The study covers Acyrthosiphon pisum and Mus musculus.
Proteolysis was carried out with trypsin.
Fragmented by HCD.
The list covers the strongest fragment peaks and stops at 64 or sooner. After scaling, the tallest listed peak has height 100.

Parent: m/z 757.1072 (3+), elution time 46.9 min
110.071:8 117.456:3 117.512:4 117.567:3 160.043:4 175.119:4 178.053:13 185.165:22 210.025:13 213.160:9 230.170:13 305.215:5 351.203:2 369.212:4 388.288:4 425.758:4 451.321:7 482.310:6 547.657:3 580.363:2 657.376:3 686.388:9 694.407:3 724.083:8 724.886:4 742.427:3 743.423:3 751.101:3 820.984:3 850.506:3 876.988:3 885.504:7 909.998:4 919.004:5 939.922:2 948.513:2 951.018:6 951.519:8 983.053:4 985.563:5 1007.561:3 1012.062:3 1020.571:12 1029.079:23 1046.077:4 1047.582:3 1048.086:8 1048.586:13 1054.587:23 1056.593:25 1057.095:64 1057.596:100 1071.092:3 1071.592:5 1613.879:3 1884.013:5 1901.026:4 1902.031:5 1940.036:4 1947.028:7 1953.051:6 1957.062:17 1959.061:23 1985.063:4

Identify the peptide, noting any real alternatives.
VISSIEQK(tmtpro)TERNEK(tmtpro)
Match probability: 99%
Other contenders: n/a

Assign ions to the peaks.
185.165: a2+
213.160: b2+
305.215: cleaved tag
369.212: b4-H2O+
425.758: y4++
451.321: y1+
580.363: y2+
657.376: y11+++
686.388: y12+++
694.407: y3+
724.083: y13+++
751.101: precursor-H2O+++
820.984: y8++
850.506: y4+
876.988: y9-NH3++
885.504: y9++
909.998: b13++
985.563: y11++
1020.571: y12-NH3++
1029.079: y12++